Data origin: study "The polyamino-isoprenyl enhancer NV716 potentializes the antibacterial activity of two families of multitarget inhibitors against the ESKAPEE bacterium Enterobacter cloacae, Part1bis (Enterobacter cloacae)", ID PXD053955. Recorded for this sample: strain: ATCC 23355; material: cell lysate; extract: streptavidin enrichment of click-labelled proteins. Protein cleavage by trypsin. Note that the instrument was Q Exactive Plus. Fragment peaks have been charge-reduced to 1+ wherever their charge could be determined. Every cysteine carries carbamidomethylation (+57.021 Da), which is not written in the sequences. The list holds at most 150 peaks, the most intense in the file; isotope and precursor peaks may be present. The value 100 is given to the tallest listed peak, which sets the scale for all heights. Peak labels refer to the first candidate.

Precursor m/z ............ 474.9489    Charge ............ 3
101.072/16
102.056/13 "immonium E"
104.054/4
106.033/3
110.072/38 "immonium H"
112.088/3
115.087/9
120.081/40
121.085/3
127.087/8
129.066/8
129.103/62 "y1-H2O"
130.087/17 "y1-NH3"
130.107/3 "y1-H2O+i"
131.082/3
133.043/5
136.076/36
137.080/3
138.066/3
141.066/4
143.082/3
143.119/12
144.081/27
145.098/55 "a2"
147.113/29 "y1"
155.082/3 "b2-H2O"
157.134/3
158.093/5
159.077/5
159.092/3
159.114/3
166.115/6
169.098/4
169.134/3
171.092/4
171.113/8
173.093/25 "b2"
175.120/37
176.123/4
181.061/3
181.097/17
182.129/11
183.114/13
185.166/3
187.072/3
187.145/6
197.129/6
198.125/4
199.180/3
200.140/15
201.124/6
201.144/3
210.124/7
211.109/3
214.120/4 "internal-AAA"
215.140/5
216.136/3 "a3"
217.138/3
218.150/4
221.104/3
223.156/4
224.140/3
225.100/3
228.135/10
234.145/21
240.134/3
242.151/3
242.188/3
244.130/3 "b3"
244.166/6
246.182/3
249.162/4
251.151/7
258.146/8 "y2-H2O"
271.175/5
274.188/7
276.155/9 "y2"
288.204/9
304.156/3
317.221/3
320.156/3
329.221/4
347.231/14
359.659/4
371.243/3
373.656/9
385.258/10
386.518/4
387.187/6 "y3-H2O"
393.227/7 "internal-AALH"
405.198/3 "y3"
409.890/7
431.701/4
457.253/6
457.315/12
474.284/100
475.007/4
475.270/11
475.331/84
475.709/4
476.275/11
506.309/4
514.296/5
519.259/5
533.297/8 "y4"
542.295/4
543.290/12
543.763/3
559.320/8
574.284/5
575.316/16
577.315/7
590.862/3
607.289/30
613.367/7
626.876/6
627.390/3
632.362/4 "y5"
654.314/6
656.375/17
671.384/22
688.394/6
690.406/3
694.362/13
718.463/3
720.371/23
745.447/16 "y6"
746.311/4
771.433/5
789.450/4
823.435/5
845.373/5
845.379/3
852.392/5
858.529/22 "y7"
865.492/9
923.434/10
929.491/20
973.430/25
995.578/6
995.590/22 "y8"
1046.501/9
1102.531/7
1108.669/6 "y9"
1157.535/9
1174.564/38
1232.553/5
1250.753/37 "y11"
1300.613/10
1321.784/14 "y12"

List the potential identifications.
* TAAALHILVKEEK: very high, 99%

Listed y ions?
y1, y2, y3, y4, y5, y6, y7, y8, y9, y11 and y12.

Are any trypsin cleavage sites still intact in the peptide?
After K10; 1 in total.

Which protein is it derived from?
Peptidyl-prolyl cis-trans isomerase C (ppiC_1, A0A144QBW3), residues 4 to 16 (shared; other genes: 2).

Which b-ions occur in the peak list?
b2 and b3.